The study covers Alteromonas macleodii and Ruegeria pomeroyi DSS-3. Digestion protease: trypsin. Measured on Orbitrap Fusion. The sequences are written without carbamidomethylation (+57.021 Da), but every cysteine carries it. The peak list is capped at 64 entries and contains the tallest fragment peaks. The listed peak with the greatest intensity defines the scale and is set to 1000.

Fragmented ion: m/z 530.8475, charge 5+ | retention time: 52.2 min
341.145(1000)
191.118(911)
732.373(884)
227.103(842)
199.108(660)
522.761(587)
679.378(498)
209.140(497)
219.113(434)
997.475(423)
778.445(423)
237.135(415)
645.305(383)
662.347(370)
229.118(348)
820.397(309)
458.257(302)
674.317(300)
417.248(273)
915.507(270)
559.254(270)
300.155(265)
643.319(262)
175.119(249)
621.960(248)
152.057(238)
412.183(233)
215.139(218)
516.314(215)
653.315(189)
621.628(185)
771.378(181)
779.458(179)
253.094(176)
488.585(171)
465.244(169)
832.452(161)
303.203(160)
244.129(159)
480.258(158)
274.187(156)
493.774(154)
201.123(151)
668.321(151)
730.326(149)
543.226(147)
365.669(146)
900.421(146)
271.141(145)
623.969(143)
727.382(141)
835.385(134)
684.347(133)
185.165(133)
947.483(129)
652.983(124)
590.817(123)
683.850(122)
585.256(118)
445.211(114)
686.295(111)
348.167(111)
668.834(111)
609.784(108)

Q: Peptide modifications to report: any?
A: Yes. Present: oxidation on M9.

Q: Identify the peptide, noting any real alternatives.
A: FAPENASAM(+15.99)DHPGEGHAHVYVNGVK
Match probability: 99%
Runners-up: none in contention

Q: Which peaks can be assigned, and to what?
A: 303.203 [y3] | 417.248 [y4] | 516.314 [y5] | 679.378 [y6] | 778.445 [y7] | 915.507 [y8] | 458.257 [y8^2] | 493.774 [y9^2] | 590.817 [y11^2] | 683.850 [y13^2] | 732.373 [y14^2] | 488.585 [y14^3] | 621.628 [y17^3] | 645.305 [y18^3] | 674.317 [y19^3] | 219.113 [b2] | 445.211 [b4] | 559.254 [b5] | 835.385 [b24^3] | 662.347 [y6-17] | 191.118 [a2] | 271.141 [int VNG] | 341.145 [int PEN] | 412.183 [int APEN] | 621.960 [y17^3 M+1] | 684.347 [y13^2 M+1]

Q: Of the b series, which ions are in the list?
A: b2, b4, b5 and b24.

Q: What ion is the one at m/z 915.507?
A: m/z 915.507 = y8; the last 8 residues (HVYVNGVK), charge 1+.

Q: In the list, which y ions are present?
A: y3, y4, y5, y6, y7, y8, y9, y11, y13, y14, y17, y18 and y19.

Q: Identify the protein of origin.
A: DUF4399 domain-containing protein (SPO2877, Q5LPH1, Ruegeria pomeroyi), residues 91 to 115.